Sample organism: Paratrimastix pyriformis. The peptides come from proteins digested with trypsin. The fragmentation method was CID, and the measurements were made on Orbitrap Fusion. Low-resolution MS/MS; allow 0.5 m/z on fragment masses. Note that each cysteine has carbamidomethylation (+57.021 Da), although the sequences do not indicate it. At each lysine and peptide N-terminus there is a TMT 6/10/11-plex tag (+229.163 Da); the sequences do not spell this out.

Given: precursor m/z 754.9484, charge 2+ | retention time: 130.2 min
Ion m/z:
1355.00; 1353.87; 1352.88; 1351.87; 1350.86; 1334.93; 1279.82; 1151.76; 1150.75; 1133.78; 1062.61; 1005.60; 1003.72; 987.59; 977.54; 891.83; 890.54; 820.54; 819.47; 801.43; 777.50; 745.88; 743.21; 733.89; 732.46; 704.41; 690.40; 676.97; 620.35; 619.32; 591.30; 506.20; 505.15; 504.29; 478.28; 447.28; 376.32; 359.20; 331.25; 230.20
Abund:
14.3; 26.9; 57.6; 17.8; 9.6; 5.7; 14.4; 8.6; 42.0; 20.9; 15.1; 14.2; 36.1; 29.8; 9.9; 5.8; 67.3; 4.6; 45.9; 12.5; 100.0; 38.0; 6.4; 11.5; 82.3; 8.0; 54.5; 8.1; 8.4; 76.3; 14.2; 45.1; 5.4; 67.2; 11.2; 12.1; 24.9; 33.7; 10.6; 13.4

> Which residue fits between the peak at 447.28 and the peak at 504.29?
Taking the difference yields 57.01, in agreement with glycine (G), residue mass 57.02.

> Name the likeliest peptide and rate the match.
EFLLSWGAK
Estimated probability: 99%

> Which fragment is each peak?
ion	m/z
y5+	777.50
b4+	732.46
b3+	619.32
y6+	890.54
y3+	504.29
y4+	690.40
b5+	819.47
b2+	506.20
y8+	1150.75
precursor-H2O++	745.88
y7+	1003.72
b1+	359.20
b6-H2O+	987.59
y1+	376.32
b8+	1133.78
b7+	1062.61
a3+	591.30
b6+	1005.60
b5-H2O+	801.43
y2+	447.28
a2+	478.28
a1+	331.25
a6+	977.54
y8+ M+1	1151.76
b3+ M+1	620.35
y3+ M+1	505.15
b5+ M+1	820.54

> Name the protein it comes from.
Mitochondrial import receptor subunit TOM34 (PAPYR_3291, A0ABQ8UN85), residues 41 to 49.

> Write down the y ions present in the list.
y1, y2, y3, y4, y5, y6, y7 and y8.